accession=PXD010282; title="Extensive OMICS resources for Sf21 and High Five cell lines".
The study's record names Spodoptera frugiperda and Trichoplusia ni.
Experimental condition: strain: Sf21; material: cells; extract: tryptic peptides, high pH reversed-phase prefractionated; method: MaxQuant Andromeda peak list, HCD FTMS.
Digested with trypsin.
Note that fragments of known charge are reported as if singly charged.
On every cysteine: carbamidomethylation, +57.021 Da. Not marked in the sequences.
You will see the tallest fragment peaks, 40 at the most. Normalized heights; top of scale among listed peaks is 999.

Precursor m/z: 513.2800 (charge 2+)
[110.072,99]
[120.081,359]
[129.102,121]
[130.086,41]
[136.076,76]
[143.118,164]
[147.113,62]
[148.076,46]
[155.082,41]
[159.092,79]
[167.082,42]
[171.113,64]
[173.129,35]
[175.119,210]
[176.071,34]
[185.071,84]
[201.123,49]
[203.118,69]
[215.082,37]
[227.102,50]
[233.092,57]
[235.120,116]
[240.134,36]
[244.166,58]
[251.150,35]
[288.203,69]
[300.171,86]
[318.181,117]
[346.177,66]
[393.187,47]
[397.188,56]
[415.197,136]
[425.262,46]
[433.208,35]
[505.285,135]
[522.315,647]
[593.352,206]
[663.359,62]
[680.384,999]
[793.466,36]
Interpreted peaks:
y6: 680.384
y4: 522.315
Imm-F: 120.081
y1: 175.119
y5: 593.352
internal GI-CO: 143.118
b4-H2O: 415.197
y4-NH3: 505.285
a3: 318.181
internal PH: 235.120
Imm-H: 110.072
y2: 288.203
b3: 346.177
internal GI: 171.113
y6-NH3: 663.359
b2: 233.092
internal IS: 201.123
internal SAPH: 393.187
a1: 148.076
y3: 425.262
b2-H2O: 215.082
y7: 793.466
internal IS-CO: 173.129
internal HI: 251.150
b4: 433.208
b1: 176.071
Leading candidate: [Formyl]-FGISAPHIR
Match confidence: very likely, 90%
Mods: formylation on the N-terminus | Monoisotopic mass: 1024.5454 Da | Residues the ladder does not order: none